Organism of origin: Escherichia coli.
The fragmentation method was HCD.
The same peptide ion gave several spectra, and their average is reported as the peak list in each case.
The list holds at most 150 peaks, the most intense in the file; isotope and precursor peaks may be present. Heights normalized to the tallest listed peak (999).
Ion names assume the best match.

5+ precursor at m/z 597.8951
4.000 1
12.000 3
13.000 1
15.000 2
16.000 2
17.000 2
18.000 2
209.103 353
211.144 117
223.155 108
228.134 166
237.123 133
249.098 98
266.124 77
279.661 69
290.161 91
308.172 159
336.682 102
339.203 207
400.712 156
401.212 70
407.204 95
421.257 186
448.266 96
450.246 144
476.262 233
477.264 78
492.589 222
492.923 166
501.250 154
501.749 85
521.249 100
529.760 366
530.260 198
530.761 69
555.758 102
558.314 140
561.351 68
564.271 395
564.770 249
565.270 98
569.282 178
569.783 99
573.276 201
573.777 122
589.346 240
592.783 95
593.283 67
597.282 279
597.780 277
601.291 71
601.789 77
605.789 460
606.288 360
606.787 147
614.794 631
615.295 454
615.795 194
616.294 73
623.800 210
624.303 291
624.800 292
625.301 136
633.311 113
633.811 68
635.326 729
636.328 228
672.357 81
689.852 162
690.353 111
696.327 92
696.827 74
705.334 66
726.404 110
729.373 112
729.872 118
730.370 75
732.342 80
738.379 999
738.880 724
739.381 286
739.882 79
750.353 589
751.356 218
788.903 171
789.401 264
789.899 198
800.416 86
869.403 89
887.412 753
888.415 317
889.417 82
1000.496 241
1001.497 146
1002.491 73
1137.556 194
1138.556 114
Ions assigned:
| m/z | ion |
|---|---|
| 209.103 | b2 |
| 211.144 | int PL |
| 266.124 | int QH |
| 279.661 | b5^2 |
| 290.161 | b3-H2O |
| 308.172 | b3 |
| 336.682 | b6^2 |
| 339.203 | int PLQ |
| 400.712 | b7^2 |
| 401.212 | b7^2 M+1 |
| 421.257 | b4 |
| 450.246 | y4 |
| 476.262 | int PLQH |
| 477.264 | int PLQH M+1 |
| 492.589 | y13^3 |
| 492.923 | y13^3 M+1 |
| 501.250 | b9^2 |
| 501.749 | b9^2 M+1 |
| 521.249 | b10-NH3^2 |
| 529.760 | b10^2 |
| 530.260 | b10^2 M+1 |
| 530.761 | b10^2 M+2 |
| 558.314 | b5 |
| 564.271 | b11-H2O^2 |
| 564.770 | b11-H2O^2 M+1 |
| 565.270 | b11-H2O^2 M+2 |
| 569.282 | y10^2 |
| 569.783 | y10^2 M+1 |
| 573.276 | b11^2 |
| 573.777 | b11^2 M+1 |
| 589.346 | int PLQHI |
| 614.794 | b12-H2O^2 |
| 615.295 | b12-H2O^2 M+1 |
| 615.795 | b12-H2O^2 M+2 |
| 616.294 | b12-H2O^2 M+3 |
| 623.800 | b12^2 |
| 624.303 | b12^2 M+1 |
| 624.800 | y11-NH3^2 |
| 625.301 | y11-NH3^2 M+1 |
| 633.311 | y11^2 |
| 633.811 | y11^2 M+1 |
| 635.326 | y6 |
| 636.328 | y6 M+1 |
| 672.357 | b6 |
| 689.852 | y12^2 |
| 690.353 | y12^2 M+1 |
| 696.327 | b13-H2O^2 |
| 696.827 | b13-H2O^2 M+1 |
| 705.334 | b13^2 |
| 726.404 | int PLQHIH |
| 729.872 | y13-NH3^2 |
| 730.370 | y13-NH3^2 M+1 |
| 738.379 | y13^2 |
| 738.880 | y13^2 M+1 |
| 739.381 | y13^2 M+2 |
| 739.882 | y13^2 M+3 |
| 750.353 | y7 |
| 751.356 | y7 M+1 |
| 788.903 | y14^2 |
| 789.401 | y14^2 M+1 |
| 789.899 | y14^2 M+2 |
| 800.416 | b7 |
| 887.412 | y8 |
| 888.415 | y8 M+1 |
| 889.417 | y8 M+2 |
| 1000.496 | y9 |
| 1001.497 | y9 M+1 |
| 1002.491 | y9 M+2 |
| 1137.556 | y10 |
| 1138.556 | y10 M+1 |
Interpretation: HAVIHNQSNGSTYTPLQHIHN(+0.98)GQGAFR (prob. 99%)
Mods: deamidation on N21; Formula: C129H193N43O40; Calculated mass: 2984.4390 Da; Backbone bonds with an ion: 20 of 26; From protein: 2-oxoglutarate dehydrogenase E1 component (sucA, P0AFG3); Species: Escherichia coli; Order taken from the database: H1-A2, S8-N9, G22-Q23, G24-R27